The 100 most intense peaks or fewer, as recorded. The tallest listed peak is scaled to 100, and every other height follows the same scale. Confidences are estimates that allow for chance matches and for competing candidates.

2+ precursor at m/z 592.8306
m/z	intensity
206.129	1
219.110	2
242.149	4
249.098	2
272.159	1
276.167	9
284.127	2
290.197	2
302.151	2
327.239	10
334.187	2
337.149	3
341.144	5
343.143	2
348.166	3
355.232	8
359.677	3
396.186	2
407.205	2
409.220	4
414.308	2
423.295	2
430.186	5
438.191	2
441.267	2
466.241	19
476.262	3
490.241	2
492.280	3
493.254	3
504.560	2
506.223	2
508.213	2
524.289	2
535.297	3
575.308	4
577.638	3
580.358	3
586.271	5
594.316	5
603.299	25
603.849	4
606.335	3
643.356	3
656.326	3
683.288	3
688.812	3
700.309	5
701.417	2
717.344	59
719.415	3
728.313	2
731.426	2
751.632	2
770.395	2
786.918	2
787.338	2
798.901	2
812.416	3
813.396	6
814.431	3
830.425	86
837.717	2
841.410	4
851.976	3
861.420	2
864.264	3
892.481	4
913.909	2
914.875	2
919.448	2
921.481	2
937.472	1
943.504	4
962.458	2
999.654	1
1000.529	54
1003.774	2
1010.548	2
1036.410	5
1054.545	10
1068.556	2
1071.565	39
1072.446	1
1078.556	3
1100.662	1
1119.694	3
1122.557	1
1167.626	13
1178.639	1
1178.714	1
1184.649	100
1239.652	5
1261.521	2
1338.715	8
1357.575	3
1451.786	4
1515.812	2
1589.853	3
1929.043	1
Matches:
1. LAGIINHGYAR - secure
Elemental formula: C53H85N17O14
Mass error: +0.4 ppm
Explained intensity: 68%
Bond coverage: 9 of 10
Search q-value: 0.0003
Source protein: Chromodomain-helicase-DNA-binding protein 4 (Chd4, Q6PDQ2)
Location: 1741-1751
Organism: Mus musculus
Termini: one end was not made by the enzyme
Residues whose order the peaks leave open: Y9-A10
Fragment annotation: y3 +YAR (409.220), y4 +G (466.241), y5 +H (603.299), y5(2+) (302.151), y6 +N (717.344), y7 +I (830.425), y8 +I (943.504), y9 +G (1000.529), y10 +A (1071.565), b3 +LAG (242.149), b4 +I (355.232), b7 +INH (719.415), b10 +GYA (1010.548), y5-NH3 (586.271), y6-NH3 (700.309), y7-NH3 (813.396), y7-NH3(2+) (407.205), y10-NH3 (1054.545), b7-H2O (701.417), b9-H2O (921.481), a4 (327.239), precursor (1184.649)

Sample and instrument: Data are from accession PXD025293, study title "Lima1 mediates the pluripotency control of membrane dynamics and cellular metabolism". The sample under study is from Mus musculus. Conditions of this sample: treatment: proximity-dependent biotinylation of Lima1 interactors; extract: anti-biotin antibody enrichment of biotinylated peptides. Enzyme used for proteolysis: trypsin. What were the spectra measured on? timsTOF Pro. Processing: isotope clusters collapsed and converted to charge 1; other peaks left as measured.